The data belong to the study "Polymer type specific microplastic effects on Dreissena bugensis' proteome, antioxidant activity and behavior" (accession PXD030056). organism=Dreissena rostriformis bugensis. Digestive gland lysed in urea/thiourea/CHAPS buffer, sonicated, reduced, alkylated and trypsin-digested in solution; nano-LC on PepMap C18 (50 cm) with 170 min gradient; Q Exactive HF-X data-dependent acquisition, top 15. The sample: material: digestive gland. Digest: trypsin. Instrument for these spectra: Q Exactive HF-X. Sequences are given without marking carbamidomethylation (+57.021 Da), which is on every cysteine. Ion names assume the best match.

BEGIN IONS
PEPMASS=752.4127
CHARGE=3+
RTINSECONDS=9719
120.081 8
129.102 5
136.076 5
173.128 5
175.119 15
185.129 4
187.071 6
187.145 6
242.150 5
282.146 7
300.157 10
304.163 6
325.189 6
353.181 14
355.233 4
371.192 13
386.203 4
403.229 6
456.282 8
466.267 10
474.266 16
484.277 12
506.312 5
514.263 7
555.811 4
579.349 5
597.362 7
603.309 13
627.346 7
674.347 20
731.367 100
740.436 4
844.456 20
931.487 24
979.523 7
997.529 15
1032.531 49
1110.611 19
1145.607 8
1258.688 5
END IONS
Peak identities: 175.119 (y1+), 185.129 (internal-LA), 187.071 (b2+), 242.150 (internal-QL), 282.146 (b3-H2O+), 300.157 (b3+), 304.163 (y2+), 353.181 (b4-H2O+), 355.233 (internal-QLI), 371.192 (b4+), 386.203 (y3-NH3+), 403.229 (y3+), 456.282 (a5+), 466.267 (b5-H2O+), 474.266 (y4+), 484.277 (b5+), 579.349 (b6-H2O+), 597.362 (b6+), 603.309 (y5+), 674.347 (y6+), 731.367 (y7+), 844.456 (y8+), 931.487 (y9+), 979.523 (b10-H2O+), 997.529 (b10+), 1032.531 (y10+), 1110.611 (b11+), 1145.607 (y11+), 1258.688 (y12+)
Hits:
- EGLALINGTQLITSLGAEAVER, probability 0.99
Chemical formula: C97H167N27O34
Precursor mass error: -0.3 ppm
Bond coverage: 17 of 21
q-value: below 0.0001
Source protein: Histidine ammonia-lyase (DPMN_004066, A0A9D4RT81)
Order not fixed by the main ion series: E1-G2, N7-Q10